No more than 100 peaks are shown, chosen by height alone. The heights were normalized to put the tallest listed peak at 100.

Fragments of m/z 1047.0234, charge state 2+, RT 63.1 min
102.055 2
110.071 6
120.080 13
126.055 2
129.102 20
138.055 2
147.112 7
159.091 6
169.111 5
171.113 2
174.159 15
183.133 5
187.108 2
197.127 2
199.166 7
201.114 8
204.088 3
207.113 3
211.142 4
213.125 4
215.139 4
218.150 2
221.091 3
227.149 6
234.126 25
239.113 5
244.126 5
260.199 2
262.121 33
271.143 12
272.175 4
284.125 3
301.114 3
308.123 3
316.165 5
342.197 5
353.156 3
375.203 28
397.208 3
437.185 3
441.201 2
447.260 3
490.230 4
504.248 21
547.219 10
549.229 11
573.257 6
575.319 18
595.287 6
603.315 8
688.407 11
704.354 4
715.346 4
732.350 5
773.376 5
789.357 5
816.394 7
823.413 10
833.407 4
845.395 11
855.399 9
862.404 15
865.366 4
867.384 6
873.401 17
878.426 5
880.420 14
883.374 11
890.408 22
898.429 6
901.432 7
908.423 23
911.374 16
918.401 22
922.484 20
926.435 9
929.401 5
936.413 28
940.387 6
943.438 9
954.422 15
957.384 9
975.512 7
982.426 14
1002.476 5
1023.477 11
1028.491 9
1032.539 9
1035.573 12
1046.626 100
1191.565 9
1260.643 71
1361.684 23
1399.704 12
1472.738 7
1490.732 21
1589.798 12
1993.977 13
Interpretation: NFIEVETPMMNVIAGGATAK (99%)
Mods: none; Elemental formula: C91H149N23O29S2; Calculated mass: 2092.0333 Da; Error: -0.5 ppm; Explained intensity: 34%; Bonds covered: 13 of 19; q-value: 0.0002
Fragment ions: 102.055 immonium E, 120.080 immonium F, 129.102 y1-H2O, 147.112 y1, 218.150 y2, 234.126 a2, 262.121 b2, 375.203 b3, 447.260 y5, 504.248 b4, 573.257 int PMMNV, 575.319 y7, 603.315 b5, 688.407 y8, 732.350 b6, 816.394 b7-NH3, 833.407 b7, 1032.539 y11, 1260.643 y13, 1361.684 y14, 1472.738 y15-H2O, 1490.732 y15, 1589.798 b14

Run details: The protease here was trypsin.